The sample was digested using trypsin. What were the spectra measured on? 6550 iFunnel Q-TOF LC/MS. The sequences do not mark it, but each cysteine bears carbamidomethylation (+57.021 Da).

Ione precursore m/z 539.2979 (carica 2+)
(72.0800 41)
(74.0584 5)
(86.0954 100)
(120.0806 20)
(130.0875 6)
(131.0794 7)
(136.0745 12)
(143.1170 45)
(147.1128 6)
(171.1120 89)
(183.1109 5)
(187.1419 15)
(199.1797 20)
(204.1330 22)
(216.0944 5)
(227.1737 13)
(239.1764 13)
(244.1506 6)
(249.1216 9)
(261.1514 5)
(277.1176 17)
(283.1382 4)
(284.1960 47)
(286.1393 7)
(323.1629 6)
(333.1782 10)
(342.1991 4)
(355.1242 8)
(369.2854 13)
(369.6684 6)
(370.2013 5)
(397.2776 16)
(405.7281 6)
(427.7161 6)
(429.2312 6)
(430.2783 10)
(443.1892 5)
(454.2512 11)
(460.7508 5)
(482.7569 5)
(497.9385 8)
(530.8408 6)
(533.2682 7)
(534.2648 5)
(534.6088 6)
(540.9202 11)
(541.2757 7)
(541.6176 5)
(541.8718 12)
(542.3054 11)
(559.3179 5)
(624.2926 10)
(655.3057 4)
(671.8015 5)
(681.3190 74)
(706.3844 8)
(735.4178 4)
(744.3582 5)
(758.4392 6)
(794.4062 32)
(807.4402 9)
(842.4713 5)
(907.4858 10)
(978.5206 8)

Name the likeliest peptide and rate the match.
VALIGGFSEGK (firm, 99%)

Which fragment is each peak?
- imm V, 72.08
- imm L/I, 86.10
- imm F, 120.08
- y1-NH3, 130.09
- a2, 143.12
- y1, 147.11
- b2, 171.11
- int(LI-CO), 199.18
- y2, 204.13
- int(LI), 227.17
- b3, 284.20
- y3, 333.18
- a4, 369.29
- b4, 397.28
- y9²⁺, 454.25
- y6, 624.29
- y7, 681.32
- y8, 794.41
- y9, 907.49
- y10, 978.52